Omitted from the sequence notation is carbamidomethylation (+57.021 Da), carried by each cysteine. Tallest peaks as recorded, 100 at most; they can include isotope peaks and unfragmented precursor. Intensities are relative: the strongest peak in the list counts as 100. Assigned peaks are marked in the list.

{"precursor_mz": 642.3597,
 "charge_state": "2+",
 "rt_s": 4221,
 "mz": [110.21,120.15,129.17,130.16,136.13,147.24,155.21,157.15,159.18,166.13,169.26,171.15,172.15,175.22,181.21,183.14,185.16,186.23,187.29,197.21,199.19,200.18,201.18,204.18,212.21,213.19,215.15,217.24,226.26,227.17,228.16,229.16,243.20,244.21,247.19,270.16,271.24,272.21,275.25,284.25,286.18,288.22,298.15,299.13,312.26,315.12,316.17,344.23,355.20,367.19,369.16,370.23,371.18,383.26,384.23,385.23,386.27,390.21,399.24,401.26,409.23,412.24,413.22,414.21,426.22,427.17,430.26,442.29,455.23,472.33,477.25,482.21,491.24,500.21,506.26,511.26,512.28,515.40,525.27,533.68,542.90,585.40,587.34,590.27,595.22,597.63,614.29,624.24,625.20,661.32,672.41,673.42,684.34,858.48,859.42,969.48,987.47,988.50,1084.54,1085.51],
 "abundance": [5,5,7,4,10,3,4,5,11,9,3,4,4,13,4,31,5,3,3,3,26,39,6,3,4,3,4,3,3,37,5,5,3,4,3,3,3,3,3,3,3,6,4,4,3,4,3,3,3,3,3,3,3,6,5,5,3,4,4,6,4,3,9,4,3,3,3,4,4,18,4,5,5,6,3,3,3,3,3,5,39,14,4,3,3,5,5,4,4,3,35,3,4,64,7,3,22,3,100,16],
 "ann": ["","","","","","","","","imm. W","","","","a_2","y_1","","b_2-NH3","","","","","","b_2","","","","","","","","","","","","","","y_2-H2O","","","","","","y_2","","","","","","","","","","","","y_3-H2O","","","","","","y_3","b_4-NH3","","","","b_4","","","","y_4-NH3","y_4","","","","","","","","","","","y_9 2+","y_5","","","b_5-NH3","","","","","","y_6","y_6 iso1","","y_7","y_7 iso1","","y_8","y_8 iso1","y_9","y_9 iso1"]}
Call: AQPEWSIALLR, firm, 99%
Precursor mass error: +1.1 ppm
Backbone bonds with an ion: 9 of 10
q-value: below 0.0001
Residues whose order the peaks leave open: A1-Q2

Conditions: The sample analysed here came from Salmonella phage SPN3US. Sample conditions: material: cells; medium: M9CA medium with glucose. Digestion of the proteins employed trypsin. Data acquired on Orbitrap Fusion Lumos. The fragment scans are low resolution (about ±0.5 m/z).